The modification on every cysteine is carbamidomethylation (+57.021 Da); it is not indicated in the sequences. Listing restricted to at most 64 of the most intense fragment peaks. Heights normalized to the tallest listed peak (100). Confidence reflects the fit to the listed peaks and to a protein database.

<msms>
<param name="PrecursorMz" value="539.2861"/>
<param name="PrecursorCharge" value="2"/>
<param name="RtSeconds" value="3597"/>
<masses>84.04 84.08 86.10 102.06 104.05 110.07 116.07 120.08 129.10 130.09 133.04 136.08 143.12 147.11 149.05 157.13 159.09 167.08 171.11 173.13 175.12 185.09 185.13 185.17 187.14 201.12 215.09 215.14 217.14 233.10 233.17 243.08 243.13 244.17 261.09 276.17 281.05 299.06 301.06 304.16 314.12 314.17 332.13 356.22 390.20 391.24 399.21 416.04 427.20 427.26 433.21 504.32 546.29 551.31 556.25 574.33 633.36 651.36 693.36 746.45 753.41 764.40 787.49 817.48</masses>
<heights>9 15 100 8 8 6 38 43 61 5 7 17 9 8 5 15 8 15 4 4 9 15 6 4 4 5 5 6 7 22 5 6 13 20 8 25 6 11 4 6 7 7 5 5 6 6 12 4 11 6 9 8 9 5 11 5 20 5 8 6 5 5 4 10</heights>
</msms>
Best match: EMAIELFKP (75%); EMALELFKP (20%)
Precursor neutral mass: 1076.558 Da
Ion assignments for the leading candidate: immonium L/I = 86.10 | immonium F = 120.08 | y1 = 116.07 | int. FK = 276.17 | a2 = 233.10 | y5 = 633.36 | y2 = 244.17 | immonium K-NH3 = 84.08 | int. AI-CO = 157.13 | int. IE = 243.13 | b4-H2O = 427.20 | b5-H2O = 556.25 | y7 = 817.48 | immonium E-H2O = 84.04 | y4 = 504.32 | immonium M = 104.05 | a1 = 102.06 | b2 = 261.09 | b3-H2O = 314.12 | int. AIE = 314.17 | int. IE-CO = 215.14 | int. AIEL = 427.26 | y6 = 746.45 | int. AI = 185.13 | y3 = 391.24 | b2-H2O = 243.08 | int. ELF = 390.20 | b3 = 332.13 | int. IEL = 356.22

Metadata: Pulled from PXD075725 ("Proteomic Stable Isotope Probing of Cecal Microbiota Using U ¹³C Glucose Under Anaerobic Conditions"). Recorded for this sample: organism: mouse cecal microbiota; treatment: 100% U-13C glucose labelling; medium: deoxygenated M9 medium with 0.3 g/L sodium thioglycolate; setting: anaerobic incubation. Digestion protease: trypsin. These are HCD spectra acquired on Orbitrap Fusion Lumos.